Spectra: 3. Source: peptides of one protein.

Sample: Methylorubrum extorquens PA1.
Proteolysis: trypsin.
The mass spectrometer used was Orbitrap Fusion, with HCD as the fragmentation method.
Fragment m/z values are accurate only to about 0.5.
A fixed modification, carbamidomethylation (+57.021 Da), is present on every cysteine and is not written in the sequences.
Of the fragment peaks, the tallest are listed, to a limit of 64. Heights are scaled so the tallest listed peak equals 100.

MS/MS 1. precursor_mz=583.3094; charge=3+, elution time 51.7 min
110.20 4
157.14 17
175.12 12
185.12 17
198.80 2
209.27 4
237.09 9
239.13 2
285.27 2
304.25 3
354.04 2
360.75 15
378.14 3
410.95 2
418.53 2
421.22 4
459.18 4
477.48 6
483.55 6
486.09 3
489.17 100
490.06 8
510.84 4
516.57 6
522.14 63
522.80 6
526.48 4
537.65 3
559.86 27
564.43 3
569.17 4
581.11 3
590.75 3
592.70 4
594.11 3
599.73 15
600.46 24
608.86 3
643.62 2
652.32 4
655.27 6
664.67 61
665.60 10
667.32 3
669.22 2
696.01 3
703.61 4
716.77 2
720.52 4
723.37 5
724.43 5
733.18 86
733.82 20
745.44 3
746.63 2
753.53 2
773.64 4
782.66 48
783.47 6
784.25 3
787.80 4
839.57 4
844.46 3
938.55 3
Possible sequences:
#1 ALVHESIYDRFIER [99%]
Fragment ions: 110.20 -> H immonium, 157.14 -> a2+ or y1-H2O+, 175.12 -> y1+, 185.12 -> b2+, 304.25 -> y2+, 360.75 -> y5++, 421.22 -> b4+, 489.17 -> y11+++, 522.14 -> y12+++, 559.86 -> y13+++, 564.43 -> y4+, 599.73 -> y9++, 664.67 -> y10++, 720.52 -> y5+, 733.18 -> y11++, 782.66 -> y12++

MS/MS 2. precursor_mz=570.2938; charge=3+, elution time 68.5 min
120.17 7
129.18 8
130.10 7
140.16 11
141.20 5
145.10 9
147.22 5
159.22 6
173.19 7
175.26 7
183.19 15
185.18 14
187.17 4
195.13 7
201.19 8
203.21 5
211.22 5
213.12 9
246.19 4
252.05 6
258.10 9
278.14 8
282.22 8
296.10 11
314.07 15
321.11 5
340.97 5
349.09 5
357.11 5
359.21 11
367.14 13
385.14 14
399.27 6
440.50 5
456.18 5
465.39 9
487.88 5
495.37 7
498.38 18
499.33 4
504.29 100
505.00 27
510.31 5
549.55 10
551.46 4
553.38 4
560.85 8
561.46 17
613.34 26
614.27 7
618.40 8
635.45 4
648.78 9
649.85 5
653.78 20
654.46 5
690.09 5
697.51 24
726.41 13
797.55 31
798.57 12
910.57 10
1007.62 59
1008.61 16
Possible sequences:
#1 ETTAADIPLAIDHWR [99%]
Fragment ions: 159.22 -> W immonium, 175.26 -> y1+, 203.21 -> a2+, 213.12 -> b2-H2O+, 399.27 -> y6++, 495.37 -> y8-H2O++, 498.38 -> y3+, 499.33 -> y3+ M+1, 504.29 -> y8++, 560.85 -> y9++, 613.34 -> y4+, 614.27 -> y4+ M+1, 618.40 -> y10++, 653.78 -> y11++, 726.41 -> y5+, 797.55 -> y6+, 798.57 -> y6+ M+1, 910.57 -> y7+, 1007.62 -> y8+, 1008.61 -> y8+ M+1

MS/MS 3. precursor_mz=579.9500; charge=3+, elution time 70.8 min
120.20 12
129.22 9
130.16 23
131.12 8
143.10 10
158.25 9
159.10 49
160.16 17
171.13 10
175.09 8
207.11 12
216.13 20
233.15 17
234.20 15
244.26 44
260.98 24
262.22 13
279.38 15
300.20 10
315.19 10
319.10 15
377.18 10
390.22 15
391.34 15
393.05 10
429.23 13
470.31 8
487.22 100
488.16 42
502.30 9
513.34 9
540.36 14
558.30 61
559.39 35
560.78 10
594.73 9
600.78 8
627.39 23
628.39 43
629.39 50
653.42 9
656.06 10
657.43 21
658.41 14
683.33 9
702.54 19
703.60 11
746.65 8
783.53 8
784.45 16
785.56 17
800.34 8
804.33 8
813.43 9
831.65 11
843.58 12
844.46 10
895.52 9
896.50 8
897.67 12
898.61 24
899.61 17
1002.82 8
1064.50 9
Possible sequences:
#1 YDNFIGGQWVAPASGR [99%]
Fragment ions: 120.20 -> F immonium, 159.10 -> W immonium, 175.09 -> y1+, 244.26 -> y5++, 319.10 -> y3+, 390.22 -> y4+, 393.05 -> b3+, 470.31 -> y5-NH3+, 487.22 -> y5+, 488.16 -> y5+ M+1, 558.30 -> y6+, 653.42 -> b5+, 657.43 -> y7+, 843.58 -> y8+, 895.52 -> b8+

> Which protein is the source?
Aldehyde dehydrogenase (aldA, A0A1S1P1Q5).

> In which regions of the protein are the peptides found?
YDNFIGGQWVAPASGR (20-35), ETTAADIPLAIDHWR (113-127), ALVHESIYDRFIER (308-321).

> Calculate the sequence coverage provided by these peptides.
45/507 residues (9%).